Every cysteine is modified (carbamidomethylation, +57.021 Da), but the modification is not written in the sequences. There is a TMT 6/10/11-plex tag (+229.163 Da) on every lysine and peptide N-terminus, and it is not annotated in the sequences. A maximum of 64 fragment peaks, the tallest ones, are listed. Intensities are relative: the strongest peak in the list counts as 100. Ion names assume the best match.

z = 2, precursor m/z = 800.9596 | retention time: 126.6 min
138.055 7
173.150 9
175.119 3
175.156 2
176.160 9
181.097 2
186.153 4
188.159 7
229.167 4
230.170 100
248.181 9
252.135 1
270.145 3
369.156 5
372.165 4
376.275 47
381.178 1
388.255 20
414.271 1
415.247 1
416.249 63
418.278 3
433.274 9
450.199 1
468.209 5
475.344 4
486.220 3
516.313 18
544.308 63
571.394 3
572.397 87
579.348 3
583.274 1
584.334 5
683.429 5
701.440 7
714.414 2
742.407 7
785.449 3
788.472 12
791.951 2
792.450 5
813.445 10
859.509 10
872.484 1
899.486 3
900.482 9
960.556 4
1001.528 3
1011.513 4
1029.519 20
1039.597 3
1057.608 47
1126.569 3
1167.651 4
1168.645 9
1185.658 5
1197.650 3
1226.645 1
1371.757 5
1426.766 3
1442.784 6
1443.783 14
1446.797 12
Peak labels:
ion	m/z
whole tag	230.17
PTA-H2O internal	252.14
PTA internal	270.15
y1	376.28
a1	388.26
b1	416.25
y2	475.34
PTASE internal	486.22
a2	516.31
b2	544.31
y3	572.40
PTASEP internal	583.27
y9-H2O^2	584.33
y4-H2O	683.43
y4	701.44
a4	714.41
b4	742.41
a5	785.45
y5	788.47
prec-H2O^2	791.95
prec-NH3^2	792.45
b5	813.45
y6	859.51
a6	872.48
b6	900.48
y7	960.56
a7	1001.53
b7-H2O	1011.51
b7	1029.52
y8-H2O	1039.60
y8	1057.61
b8	1126.57
y9-H2O	1167.65
y9-NH3	1168.65
y9	1185.66
Sequences that fit:
#1 WQPTASEPVK, probability 99%
Elemental formula: C68[13C]8H119N15[15N]2O20
Monoisotopic mass: 1599.9026 Da
Intensity explained: 81%
Bonds covered: 9 of 9
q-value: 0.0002
Taxon: Homo sapiens
Precursor neutral mass: 1599.905 Da
Residues whose order the peaks leave open: none

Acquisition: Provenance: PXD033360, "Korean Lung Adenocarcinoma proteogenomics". This one is from Homo sapiens. Conditions of this sample: material: lung tissue; clinical group: never-smoker lung adenocarcinoma without EGFR or ALK alteration; extract: tryptic peptides, high-pH reversed-phase fraction, global proteome; fraction: 1. Protein cleavage by trypsin. Spectra were acquired by HCD fragmentation; the instrument was Q Exactive.